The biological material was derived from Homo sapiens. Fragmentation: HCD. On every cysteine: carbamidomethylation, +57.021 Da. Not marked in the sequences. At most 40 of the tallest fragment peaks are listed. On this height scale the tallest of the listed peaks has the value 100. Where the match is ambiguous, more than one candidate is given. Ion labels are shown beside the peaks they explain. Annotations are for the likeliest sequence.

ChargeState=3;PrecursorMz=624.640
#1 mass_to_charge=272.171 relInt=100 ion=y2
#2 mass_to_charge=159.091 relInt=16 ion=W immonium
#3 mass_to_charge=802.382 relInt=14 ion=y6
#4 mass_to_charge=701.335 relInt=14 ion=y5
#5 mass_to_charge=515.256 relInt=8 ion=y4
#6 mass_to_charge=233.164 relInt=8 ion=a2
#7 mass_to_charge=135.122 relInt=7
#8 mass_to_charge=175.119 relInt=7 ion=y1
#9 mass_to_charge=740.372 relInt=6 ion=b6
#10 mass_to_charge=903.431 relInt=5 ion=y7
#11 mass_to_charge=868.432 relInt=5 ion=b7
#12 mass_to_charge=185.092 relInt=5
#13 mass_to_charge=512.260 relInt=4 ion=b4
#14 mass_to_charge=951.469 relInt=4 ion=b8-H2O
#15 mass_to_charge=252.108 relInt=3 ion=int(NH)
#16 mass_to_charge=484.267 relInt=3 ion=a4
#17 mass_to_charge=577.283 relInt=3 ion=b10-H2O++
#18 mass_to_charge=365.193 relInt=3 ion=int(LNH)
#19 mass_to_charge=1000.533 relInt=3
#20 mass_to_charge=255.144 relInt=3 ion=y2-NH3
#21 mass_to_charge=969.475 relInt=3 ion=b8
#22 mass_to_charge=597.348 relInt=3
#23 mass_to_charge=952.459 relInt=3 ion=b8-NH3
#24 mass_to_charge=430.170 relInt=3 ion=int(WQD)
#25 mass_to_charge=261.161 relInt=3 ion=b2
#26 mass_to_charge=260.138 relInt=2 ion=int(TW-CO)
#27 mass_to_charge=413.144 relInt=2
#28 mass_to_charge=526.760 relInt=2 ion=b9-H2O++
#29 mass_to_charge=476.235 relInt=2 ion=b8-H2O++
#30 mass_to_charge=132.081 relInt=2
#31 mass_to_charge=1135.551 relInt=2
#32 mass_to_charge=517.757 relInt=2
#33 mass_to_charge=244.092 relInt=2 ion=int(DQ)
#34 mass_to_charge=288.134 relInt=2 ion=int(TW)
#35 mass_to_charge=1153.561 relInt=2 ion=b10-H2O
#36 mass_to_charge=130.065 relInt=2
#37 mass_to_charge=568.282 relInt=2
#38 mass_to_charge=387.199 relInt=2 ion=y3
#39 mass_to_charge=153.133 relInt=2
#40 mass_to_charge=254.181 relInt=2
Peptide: FLNHIDQTTTWQDPR
Match probability: 99%
Calculated monoisotopic mass: 1870.8962 Da
Intensity explained: 87%
Bonds covered: 11 of 14
From protein: Transcriptional coactivator YAP1 (YAP1, P46937)
Residues: 189-203
Stretches of unproven order: F1-L2, N3-H4, I5-D6